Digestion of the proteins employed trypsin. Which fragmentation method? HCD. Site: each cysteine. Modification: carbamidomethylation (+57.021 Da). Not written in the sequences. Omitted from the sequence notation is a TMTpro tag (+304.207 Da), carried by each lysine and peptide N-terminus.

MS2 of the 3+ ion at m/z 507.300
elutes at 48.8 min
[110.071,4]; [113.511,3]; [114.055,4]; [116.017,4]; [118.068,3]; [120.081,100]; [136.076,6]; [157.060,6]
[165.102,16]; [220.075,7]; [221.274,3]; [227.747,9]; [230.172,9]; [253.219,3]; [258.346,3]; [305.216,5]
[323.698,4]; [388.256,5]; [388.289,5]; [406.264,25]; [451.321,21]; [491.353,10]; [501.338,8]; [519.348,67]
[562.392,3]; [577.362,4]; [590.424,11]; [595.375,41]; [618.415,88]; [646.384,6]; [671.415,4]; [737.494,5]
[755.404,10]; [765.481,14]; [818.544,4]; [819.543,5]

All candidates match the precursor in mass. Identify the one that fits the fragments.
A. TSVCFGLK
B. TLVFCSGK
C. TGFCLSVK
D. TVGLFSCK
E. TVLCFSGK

Result: B, TLVFCSGK. Matched ions (b and y): 2 for A, 7 for B, 2 for C, 2 for D and 4 for E.

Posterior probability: 99%
Peak annotations:
imm. F: 120.081
tag ion: 305.216
b1: 406.264
y1: 451.321
a2: 491.353
b2-H2O: 501.338
b2: 519.348
y3-H2O: 577.362
a3: 590.424
y3: 595.375
b3: 618.415
a4: 737.494
y4: 755.404
b4: 765.481